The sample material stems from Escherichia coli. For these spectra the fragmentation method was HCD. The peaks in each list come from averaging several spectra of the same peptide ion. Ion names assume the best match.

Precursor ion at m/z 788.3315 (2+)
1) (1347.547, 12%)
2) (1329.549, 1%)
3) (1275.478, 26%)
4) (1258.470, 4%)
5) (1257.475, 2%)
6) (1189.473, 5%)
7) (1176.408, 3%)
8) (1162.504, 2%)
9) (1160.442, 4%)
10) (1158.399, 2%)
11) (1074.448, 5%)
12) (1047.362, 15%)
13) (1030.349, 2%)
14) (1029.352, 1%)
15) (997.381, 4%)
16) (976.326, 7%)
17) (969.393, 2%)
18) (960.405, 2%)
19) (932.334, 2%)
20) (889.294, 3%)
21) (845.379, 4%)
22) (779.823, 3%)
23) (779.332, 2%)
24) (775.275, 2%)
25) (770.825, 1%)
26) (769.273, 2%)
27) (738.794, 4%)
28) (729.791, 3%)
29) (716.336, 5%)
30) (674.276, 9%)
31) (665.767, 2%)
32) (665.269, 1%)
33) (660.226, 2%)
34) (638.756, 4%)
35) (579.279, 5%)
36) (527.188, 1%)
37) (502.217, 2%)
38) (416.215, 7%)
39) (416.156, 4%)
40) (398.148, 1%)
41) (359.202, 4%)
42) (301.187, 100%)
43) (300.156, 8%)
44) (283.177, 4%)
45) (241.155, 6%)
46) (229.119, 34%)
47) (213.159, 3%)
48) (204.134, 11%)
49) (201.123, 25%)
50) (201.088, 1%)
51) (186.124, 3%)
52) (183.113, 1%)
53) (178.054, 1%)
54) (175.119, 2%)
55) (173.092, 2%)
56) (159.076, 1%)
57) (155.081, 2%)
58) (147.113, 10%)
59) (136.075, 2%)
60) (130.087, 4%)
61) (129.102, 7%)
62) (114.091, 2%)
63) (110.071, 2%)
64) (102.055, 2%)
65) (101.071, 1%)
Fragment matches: 147.11 (y1 +K); 204.13 (y2 +G); 301.19 (y3 +P); 416.22 (y4 +D); 579.28 (y5 +Y); 716.34 (y6 +H); 845.38 (y7 +E); 960.41 (y8 +D); 1074.45 (y9 +N); 1189.47 (y10 +D); 638.76 (y11^2 +S); 1347.55 (y12 +A); 674.28 (y12^2); 738.79 (y13^2 +E); 229.12 (b2 +VE); 300.16 (b3 +A); 502.22 (b5 +SD); 997.38 (b9); 1160.44 (b10 +Y); 1275.48 (b11 +D); 129.10 (y1-H2O); 130.09 (y1-NH3); 186.12 (y2-H2O); 283.18 (y3-H2O); 665.27 (y12-H2O^2); 665.77 (y12-NH3^2); 729.79 (y13-H2O^2); 1257.48 (b11-H2O); 201.12 (a2); 969.39 (a9); 779.33 (precursor-H2O^2); 779.82 (precursor-NH3^2); 155.08 (internal PG); 159.08 (internal AS); 173.09 (internal EA-CO); 201.09 (internal EA); 416.16 (internal HYD); 102.06 (immonium E); 110.07 (immonium H); 136.08 (immonium Y)
Candidate sequences:
#1 VEASDNDEHYDPGK - firm, 99%
Chemical formula: C65H94N18O28; Intensity explained: 82%; Bond coverage: 13 of 13